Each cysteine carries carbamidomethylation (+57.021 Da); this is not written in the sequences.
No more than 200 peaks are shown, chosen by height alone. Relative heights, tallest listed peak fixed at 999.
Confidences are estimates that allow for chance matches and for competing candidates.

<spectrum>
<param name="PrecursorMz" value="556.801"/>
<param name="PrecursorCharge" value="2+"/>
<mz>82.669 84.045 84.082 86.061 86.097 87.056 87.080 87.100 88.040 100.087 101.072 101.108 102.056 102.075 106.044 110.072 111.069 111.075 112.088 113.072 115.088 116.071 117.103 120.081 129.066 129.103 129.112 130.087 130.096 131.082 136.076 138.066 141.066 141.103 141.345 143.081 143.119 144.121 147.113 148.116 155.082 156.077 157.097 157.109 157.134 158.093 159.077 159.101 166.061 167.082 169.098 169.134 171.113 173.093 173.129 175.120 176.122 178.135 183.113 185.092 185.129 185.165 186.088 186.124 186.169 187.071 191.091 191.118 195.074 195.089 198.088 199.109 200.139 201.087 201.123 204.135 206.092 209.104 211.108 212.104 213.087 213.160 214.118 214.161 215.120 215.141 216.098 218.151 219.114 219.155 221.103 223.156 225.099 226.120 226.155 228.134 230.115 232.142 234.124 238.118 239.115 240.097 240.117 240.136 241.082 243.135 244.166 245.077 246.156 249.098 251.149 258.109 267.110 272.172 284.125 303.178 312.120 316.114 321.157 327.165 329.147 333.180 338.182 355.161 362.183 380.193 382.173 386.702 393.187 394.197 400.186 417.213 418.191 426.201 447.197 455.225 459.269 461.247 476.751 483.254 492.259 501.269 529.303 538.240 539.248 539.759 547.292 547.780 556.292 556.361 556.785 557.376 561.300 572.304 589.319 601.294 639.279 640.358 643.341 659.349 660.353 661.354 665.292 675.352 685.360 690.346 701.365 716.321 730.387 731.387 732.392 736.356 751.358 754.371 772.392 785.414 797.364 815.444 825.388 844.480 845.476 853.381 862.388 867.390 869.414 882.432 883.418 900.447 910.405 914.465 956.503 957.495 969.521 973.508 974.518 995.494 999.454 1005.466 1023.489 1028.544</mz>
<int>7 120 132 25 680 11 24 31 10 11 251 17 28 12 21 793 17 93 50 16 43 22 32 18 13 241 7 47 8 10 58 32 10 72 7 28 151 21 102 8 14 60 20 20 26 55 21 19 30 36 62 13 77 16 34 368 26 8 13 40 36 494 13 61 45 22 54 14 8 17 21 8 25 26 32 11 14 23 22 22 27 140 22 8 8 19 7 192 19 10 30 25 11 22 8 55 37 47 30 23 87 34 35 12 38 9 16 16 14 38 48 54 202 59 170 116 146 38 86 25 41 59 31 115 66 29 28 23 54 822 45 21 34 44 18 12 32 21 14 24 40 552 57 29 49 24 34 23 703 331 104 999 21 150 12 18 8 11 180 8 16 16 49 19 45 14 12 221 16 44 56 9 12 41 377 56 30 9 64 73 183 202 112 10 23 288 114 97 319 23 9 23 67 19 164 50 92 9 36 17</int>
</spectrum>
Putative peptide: IVQEAAPADAK
Match confidence: firm, 99%
Close rivals: none found
Modifications: none
Matched intensity: 33%
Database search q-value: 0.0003
Precursor neutral mass: 1111.587 Da
Stretches of unproven order: I1-V2, P7-A8
What each peak is: 84.045 (immonium E-H2O), 84.082 (immonium K-NH3), 86.097 (immonium L/I), 87.100 (immonium L/I isotope), 88.040 (immonium D), 101.072 (immonium Q), 101.108 (immonium K), 102.056 (immonium E), 102.075 (immonium Q isotope), 129.103 (y1-H2O), 130.087 (y1-NH3), 147.113 (y1), 148.116 (y1 isotope), 185.165 (a2), 186.169 (a2 isotope), 200.139 (y2-H2O), 201.123 (y2-NH3), 213.160 (b2), 214.161 (b2 isotope), 218.151 (y2), 219.155 (y2 isotope), 240.136 (AAP internal), 258.109 (ADA internal), 284.125 (PAD internal), 329.147 (QEA internal), 333.180 (y3), 355.161 (APAD internal), 386.702 (y8++), 400.186 (QEAA internal), 483.254 (y5-H2O), 501.269 (y5), 572.304 (y6), 643.341 (y7), 754.371 (y8-H2O), 772.392 (y8), 882.432 (y9-H2O), 883.418 (y9-NH3), 900.447 (y9)

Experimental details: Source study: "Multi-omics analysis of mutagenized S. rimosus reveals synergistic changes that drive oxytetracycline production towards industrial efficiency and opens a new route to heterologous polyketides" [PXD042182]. The sample comes from Streptomyces rimosus subsp. rimosus. The protease here was trypsin. The data come from Q Exactive HF. Fragment m/z values are singly charged equivalents where a charge could be assigned, and as recorded otherwise.